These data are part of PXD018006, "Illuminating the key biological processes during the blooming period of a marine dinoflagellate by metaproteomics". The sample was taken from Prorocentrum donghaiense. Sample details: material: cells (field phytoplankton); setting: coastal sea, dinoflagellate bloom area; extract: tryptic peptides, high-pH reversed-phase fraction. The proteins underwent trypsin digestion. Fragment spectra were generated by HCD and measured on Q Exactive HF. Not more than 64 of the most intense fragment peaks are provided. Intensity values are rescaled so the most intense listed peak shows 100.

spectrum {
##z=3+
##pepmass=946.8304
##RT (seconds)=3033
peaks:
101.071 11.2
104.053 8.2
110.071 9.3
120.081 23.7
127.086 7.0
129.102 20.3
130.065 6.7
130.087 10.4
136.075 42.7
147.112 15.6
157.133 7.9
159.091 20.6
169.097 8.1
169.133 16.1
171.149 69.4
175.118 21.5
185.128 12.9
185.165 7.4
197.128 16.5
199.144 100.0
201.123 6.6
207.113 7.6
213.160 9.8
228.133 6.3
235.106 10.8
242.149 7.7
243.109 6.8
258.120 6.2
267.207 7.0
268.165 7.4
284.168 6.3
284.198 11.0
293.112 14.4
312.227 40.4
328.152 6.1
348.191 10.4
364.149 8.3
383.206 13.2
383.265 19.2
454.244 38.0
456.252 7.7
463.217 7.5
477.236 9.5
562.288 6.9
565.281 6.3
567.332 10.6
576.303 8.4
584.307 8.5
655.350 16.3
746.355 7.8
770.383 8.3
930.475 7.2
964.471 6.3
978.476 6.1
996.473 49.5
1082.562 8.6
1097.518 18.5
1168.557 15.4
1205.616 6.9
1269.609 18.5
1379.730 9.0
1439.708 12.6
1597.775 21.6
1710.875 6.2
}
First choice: VVIAYEPVWAIGTGLTATPEDAQATHK - 0.65; else VVLAYEPVWAIGTGLTATPEDAQATHK - 0.35
Explained peaks (top candidate):
147.112 → y(1)
284.168 → y(2)
456.252 → y(4)
584.307 → y(5)
655.350 → y(6)
770.383 → y(7)
996.473 → y(9)
1097.518 → y(10)
1168.557 → y(11)
1269.609 → y(12)
1439.708 → y(14)
1597.775 → y(16)
1710.875 → y(17)
1082.562 → y(21) 2+
199.144 → b(2)
312.227 → b(3)
383.265 → b(4)
129.102 → y(1)-H2O
130.087 → y(1)-NH3
171.149 → a(2)
157.133 → int. IA-CO
169.133 → int. PV-CO
185.128 → int. IA
185.165 → int. VI-CO
197.128 → int. PV
207.113 → int. AY-CO
213.160 → int. VI
235.106 → int. AY
242.149 → int. AIG
284.198 → int. VIA
293.112 → int. YE
328.152 → int. TPE
348.191 → int. IAY
364.149 → int. AYE
383.206 → int. PVW
454.244 → int. PVWA
477.236 → int. IAYE
101.071 → immonium Q
110.071 → immonium H
136.075 → immonium Y
159.091 → immonium W